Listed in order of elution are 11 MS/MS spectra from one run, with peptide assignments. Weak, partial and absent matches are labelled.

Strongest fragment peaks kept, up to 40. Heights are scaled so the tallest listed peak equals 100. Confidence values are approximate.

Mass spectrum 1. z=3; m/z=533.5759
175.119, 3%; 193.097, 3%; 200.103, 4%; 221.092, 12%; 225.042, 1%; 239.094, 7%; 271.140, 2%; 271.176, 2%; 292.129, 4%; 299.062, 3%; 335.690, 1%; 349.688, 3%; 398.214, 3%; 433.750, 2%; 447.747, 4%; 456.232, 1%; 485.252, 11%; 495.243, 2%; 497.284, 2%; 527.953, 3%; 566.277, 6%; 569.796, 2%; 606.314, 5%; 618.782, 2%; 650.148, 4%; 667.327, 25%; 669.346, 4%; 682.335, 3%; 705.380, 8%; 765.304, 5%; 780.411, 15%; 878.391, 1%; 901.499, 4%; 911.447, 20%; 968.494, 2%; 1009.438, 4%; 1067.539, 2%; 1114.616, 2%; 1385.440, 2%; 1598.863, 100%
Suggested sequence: YGAAAGVMITAS[Phospho]HNR (98%)
Explained intensity: 40%
Fragment ions: 175.119 -> y1+ +R; 765.304 -> y6+; 878.391 -> y7+ +I; 1009.438 -> y8+ +M; 618.782 -> y11++ +AGV; 221.092 -> b2+ +YG; 292.129 -> b3+ +A; 495.243 -> y4-H3PO4+; 566.277 -> y5-H3PO4+; 667.327 -> y6-H3PO4+; 780.411 -> y7-H3PO4+; 911.447 -> y8-H3PO4+; 456.232 -> y8-H3PO4++; 1067.539 -> y10-H3PO4+; 569.796 -> y11-H3PO4++; 669.346 -> y14-H3PO4++; 193.097 -> a2+; 200.103 -> int(GAA); 271.140 -> int(GAAA)
Probably mixed in: RRGDVNPVVHFFR, charge 3, m/z 533.63; its peaks: 606.314 -> y4+; 705.380 -> y5+; 901.499 -> y7+; 1114.616 -> y9+

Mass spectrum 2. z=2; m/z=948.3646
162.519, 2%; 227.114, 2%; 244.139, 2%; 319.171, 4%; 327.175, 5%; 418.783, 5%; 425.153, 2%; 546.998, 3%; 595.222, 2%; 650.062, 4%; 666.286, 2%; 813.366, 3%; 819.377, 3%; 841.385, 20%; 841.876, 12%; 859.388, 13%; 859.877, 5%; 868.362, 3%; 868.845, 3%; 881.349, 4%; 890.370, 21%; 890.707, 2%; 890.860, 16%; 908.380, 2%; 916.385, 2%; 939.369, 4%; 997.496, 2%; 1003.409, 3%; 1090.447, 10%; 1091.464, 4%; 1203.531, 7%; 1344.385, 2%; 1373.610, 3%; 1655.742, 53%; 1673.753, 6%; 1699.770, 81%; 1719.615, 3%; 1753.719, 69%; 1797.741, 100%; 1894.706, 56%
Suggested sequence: SRT[Phospho]TS[Phospho]LSSSYSMEGSR (55%) / SRT[Phospho]T[Phospho]SLSSSYSMEGSR (25%)
Fragment ions, assuming the first: 319.171 -> y3+ +GSR; 666.286 -> y6+ +SME; 916.385 -> y8+ +SY; 1003.409 -> y9+ +S; 1090.447 -> y10+ +S; 1203.531 -> y11+ +L; 244.139 -> b2+ +SR; 425.153 -> b3+ +T[Phospho]; 1373.610 -> y13-H3PO4+; 227.114 -> b2-NH3+; 327.175 -> b3-H3PO4+; 595.222 -> b5-H3PO4+; 939.369 -> p-H2O++

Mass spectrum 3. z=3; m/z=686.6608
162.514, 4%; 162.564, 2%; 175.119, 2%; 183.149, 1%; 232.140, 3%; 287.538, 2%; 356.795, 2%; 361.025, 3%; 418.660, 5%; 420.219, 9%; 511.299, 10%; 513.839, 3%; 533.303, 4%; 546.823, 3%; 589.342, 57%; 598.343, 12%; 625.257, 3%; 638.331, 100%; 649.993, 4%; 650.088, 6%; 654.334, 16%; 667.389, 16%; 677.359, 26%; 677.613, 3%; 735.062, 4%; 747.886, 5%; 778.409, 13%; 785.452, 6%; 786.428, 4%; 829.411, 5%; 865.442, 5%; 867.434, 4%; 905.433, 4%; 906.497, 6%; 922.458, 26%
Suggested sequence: KPLAAGGS[Phospho]VGSMGSTGSLTSGR (55%) / KPLAAGGSVGS[Phospho]MGSTGSLTSGR (35%)
Fragment ions, assuming the first: 175.119 -> y1+ +R; 232.140 -> y2+ +G; 420.219 -> y4+ +TS; 533.303 -> y5+ +L; 677.359 -> y7+ +GS; 778.409 -> y8+ +T; 865.442 -> y9+ +S; 922.458 -> y10+ +G; 905.433 -> y10-NH3+

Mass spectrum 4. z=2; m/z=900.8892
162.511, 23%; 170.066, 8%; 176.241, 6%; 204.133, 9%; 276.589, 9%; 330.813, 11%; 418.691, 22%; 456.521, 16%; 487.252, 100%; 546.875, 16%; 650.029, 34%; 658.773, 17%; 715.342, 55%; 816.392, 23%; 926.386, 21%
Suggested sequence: [Gln->pyro-Glu]-QNTLDNNDSTPMPGEGK (90%)
Explained intensity: 51%
Fragment ions: 204.133 -> y2+ +GK; 487.252 -> y5+ +PGE; 715.342 -> y7+ +PM; 816.392 -> y8+ +T

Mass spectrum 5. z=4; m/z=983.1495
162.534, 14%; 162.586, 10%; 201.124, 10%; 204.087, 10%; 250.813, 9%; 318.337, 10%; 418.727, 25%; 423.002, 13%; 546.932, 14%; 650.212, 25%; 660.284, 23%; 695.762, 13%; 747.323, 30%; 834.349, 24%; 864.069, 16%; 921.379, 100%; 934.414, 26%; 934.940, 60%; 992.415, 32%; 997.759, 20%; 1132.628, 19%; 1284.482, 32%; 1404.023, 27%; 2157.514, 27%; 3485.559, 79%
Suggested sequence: TYHLTQNDS[Phospho]QDASAEQSDHDDEVASLASSSGNC[Carbamidomethyl]GPR (10%) / TYHLTQNDSQDASAEQS[Phospho]DHDDEVASLASSSGNC[Carbamidomethyl]GPR (10%) / TYHLTQNDSQDAS[Phospho]AEQSDHDDEVASLASSSGNC[Carbamidomethyl]GPR (10%) / T[Phospho]YHLTQNDSQDASAEQSDHDDEVASLASSSGNC[Carbamidomethyl]GPR (10%)
Fragment ions, assuming the first: 660.284 -> y6+; 747.323 -> y7+ +S; 834.349 -> y8+ +S; 921.379 -> y9+ +S; 992.415 -> y10+ +A; 1284.482 -> b22++; 1404.023 -> b25-H2O++; 201.124 -> int(SL)

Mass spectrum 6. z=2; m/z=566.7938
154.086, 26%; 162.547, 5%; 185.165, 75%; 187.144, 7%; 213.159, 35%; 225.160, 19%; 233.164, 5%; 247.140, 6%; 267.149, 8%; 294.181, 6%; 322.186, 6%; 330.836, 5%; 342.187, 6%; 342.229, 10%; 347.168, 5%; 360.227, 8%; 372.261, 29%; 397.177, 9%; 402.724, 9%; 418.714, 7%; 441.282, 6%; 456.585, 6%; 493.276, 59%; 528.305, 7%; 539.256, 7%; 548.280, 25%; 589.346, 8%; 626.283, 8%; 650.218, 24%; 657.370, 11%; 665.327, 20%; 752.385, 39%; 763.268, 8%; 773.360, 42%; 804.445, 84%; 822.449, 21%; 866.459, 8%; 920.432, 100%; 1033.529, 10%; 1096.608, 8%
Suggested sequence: VLFFSS[Phospho]PKK (99%)
Explained intensity: 44%
Fragment ions: 372.261 -> y3+ +PKK; 539.256 -> y4+ +S[Phospho]; 626.283 -> y5+ +S; 773.360 -> y6+ +F; 920.432 -> y7+ +F; 1033.529 -> y8+ +L; 213.159 -> b2+ +VL; 360.227 -> b3+ +F; 441.282 -> y4-H3PO4+; 528.305 -> y5-H3PO4+; 822.449 -> y7-H3PO4+; 185.165 -> a2+

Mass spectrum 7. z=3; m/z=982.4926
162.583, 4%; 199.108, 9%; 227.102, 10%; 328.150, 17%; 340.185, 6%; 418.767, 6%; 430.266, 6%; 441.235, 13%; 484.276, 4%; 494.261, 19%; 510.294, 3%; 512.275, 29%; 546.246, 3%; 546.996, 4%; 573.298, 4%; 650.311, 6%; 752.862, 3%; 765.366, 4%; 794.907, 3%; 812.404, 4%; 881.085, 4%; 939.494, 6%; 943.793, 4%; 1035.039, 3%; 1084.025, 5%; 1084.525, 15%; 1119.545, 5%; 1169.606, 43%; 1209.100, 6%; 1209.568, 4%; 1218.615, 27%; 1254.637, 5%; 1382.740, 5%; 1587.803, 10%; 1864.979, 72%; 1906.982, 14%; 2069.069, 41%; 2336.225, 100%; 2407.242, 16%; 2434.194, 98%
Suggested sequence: TPELAPVAPSATDSKPVSEFRPAS[Phospho]PVSK (80%)
Fragment ions: 430.266 -> y4+; 1084.025 -> y20++; 1119.545 -> y21++ +A; 2434.194 -> y23+ +PV; 199.108 -> b2+ +TP; 328.150 -> b3+ +E; 441.235 -> b4+ +L; 512.275 -> b5+ +A; 1382.740 -> y13-H3PO4+; 2069.069 -> y20-H3PO4+; 1035.039 -> y20-H3PO4++; 2336.225 -> y23-H3PO4+; 1209.100 -> y23-NH3++; 2407.242 -> y24-H3PO4+; 494.261 -> b5-H2O+; 484.276 -> a5+; 227.102 -> int(PE); 340.185 -> int(PEL)

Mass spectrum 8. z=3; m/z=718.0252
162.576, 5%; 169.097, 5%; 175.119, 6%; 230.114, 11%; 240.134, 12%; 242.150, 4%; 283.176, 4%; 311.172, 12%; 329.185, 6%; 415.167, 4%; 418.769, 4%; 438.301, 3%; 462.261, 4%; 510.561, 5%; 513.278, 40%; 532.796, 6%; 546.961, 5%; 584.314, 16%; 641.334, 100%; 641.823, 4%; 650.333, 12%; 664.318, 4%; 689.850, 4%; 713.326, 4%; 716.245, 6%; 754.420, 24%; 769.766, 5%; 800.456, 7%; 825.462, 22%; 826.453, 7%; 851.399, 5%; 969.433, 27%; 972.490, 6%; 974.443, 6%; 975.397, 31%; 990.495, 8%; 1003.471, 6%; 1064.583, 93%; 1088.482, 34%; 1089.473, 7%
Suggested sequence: S[Phospho]HSSPASLQLPAAALGAPSPGR (35%) / SHSS[Phospho]PASLQLPAAALGAPSPGR (35%) / SHS[Phospho]SPASLQLPAAALGAPSPGR (10%) / SHSSPAS[Phospho]LQLPAAALGAPSPGR (5%)
Fragment ions, assuming the first: 175.119 -> y1+ +R; 513.278 -> y5+; 584.314 -> y6+ +A; 641.334 -> y7+ +G; 754.420 -> y8+ +L; 825.462 -> y9+ +A; 1064.583 -> y12+ +PAA; 532.796 -> y12++; 975.397 -> b9+; 1088.482 -> b10+ +L; 716.245 -> b7-H2O+; 415.167 -> b8-H2O++; 990.495 -> b10-H3PO4+; 169.097 -> int(PA); 240.134 -> int(PAA); 242.150 -> int(LQ); 311.172 -> int(PAAA); 329.185 -> int(SLQ)

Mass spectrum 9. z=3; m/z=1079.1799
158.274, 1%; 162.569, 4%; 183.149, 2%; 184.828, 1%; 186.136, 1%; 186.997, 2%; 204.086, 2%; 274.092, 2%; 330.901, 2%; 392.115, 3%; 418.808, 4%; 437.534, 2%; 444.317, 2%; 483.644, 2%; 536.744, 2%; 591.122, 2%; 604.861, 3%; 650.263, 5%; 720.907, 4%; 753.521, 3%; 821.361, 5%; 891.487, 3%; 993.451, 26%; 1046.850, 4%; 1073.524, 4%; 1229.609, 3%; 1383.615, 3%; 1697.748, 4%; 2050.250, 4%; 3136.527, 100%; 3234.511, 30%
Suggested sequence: SRPAMYDATPISYEDYS[Phospho]PDDKPLVALIK (90%)
Explained intensity: 23%
Fragment ions: 444.317 -> y4+; 753.521 -> y7+ +PLV; 604.861 -> y11++; 1073.524 -> y18++; 821.361 -> b7+; 993.451 -> b9+ +AT; 1697.748 -> b15+; 720.907 -> y13-H3PO4++; 536.744 -> b10-H2O++

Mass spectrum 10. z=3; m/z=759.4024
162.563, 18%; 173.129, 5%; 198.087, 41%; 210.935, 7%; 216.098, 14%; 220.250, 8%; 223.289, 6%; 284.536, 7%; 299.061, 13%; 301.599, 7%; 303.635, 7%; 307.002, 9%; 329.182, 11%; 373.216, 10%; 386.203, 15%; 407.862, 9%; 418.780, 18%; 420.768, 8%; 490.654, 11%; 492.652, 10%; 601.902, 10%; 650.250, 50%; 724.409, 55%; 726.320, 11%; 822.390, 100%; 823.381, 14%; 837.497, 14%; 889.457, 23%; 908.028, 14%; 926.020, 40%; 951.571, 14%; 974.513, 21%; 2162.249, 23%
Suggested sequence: GSAIGIGTIEESLIIPGKS[Phospho]PTR (90%)
Explained intensity: 49%
Fragment ions: 373.216 -> y3+ +PTR; 822.390 -> y7+; 889.457 -> y16++; 974.513 -> y18++ +GI; 216.098 -> b3+ +GSA; 329.182 -> b4+ +I; 386.203 -> b5+ +G; 724.409 -> y7-H3PO4+; 837.497 -> y8-H3PO4+; 198.087 -> b3-H2O+

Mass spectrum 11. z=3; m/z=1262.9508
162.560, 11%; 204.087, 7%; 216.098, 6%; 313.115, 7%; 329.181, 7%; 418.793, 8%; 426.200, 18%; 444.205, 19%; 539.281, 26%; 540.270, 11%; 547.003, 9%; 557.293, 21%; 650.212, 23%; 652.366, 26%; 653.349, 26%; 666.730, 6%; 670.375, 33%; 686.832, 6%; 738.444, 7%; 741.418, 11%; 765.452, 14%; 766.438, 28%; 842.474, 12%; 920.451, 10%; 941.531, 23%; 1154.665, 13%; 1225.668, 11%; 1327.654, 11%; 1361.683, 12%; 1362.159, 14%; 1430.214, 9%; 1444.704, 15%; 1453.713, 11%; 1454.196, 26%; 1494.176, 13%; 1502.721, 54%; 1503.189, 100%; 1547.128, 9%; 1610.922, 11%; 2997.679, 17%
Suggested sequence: LDNTILIPSS[Phospho]PDQNDSSQGDLGTLANVVTSLGHLSK (50%) / LDNTILIPSSPDQNDSS[Phospho]QGDLGTLANVVTSLGHLSK (15%) / LDNTILIPSSPDQNDS[Phospho]SQGDLGTLANVVTSLGHLSK (15%) / LDNTILIPSSPDQNDSSQGDLGT[Phospho]LANVVTSLGHLSK (10%)
Fragment ions, assuming the first: 741.418 -> y7+; 842.474 -> y8+ +T; 941.531 -> y9+ +V; 1154.665 -> y11+ +NV; 1225.668 -> y12+ +A; 1454.196 -> y28++; 1502.721 -> y29++ +P; 444.205 -> b4+; 557.293 -> b5+ +I; 670.375 -> b6+ +L; 1361.683 -> y27-H3PO4++; 1453.713 -> y29-H3PO4++; 1494.176 -> y29-NH3++; 426.200 -> b4-H2O+; 539.281 -> b5-H2O+; 540.270 -> b5-NH3+; 652.366 -> b6-H2O+; 653.349 -> b6-NH3+; 765.452 -> b7-H2O+; 766.438 -> b7-NH3+; 216.098 -> int(NT); 329.181 -> int(NTI)

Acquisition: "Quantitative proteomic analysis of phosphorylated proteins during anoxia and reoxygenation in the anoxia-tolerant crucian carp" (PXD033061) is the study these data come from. The specimen is from Carassius carassius. Sample details: material: brain; extract: phosphopeptides (TiO2 enrichment). Protease: trypsin. Spectra were acquired on Q Exactive.